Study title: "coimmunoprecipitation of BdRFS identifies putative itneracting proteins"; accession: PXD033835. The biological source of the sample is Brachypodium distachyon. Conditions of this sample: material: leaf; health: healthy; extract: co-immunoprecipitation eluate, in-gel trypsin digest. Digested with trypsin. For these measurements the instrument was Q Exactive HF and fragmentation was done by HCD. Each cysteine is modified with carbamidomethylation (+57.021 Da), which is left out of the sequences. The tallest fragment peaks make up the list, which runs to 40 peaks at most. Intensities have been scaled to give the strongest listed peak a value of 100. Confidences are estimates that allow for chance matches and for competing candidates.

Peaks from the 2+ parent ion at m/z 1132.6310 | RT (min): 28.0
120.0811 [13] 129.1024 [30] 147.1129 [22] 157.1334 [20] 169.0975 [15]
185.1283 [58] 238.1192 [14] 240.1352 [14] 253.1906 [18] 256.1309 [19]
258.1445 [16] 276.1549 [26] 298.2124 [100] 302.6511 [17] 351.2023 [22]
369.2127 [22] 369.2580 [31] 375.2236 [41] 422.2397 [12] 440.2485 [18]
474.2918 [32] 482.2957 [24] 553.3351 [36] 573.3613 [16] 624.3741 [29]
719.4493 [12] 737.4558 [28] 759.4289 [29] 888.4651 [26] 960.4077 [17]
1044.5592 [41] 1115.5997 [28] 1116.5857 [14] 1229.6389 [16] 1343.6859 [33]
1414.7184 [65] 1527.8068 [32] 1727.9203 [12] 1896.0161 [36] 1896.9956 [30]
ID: ALIAPASLIANNAGVEGEVVVEK
ID confidence: 99%
Modifications: none; Precursor mass error: +2.2 ppm; Bond coverage: 18 of 22; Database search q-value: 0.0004; Taxon: Brachypodium distachyon; Measured neutral mass: 2263.247 Da; Order not fixed by the main ion series: A1-L2, P5-A6, G14-V15, G17-E18
Identified fragments: 129.10: y1-H2O, 147.11: y1, 157.13: a2, 169.10: int AP, 185.13: b2, 238.12: int PAS-H2O, 240.14: int APA, 256.13: int PAS, 258.14: y2-H2O, 276.15: y2, 298.21: b3, 369.21: int PASL, 375.22: y3, 474.29: y4, 482.30: int PASLI, 553.34: int PASLIA, 573.36: y5, 624.37: b7, 719.45: b8-H2O, 737.46: b8, 759.43: y7, 888.47: y8, 1044.56: y10, 1115.60: y11, 1229.64: y12, 1343.69: y13, 1414.72: y14, 1527.81: y15, 1727.92: y17, 1896.02: y19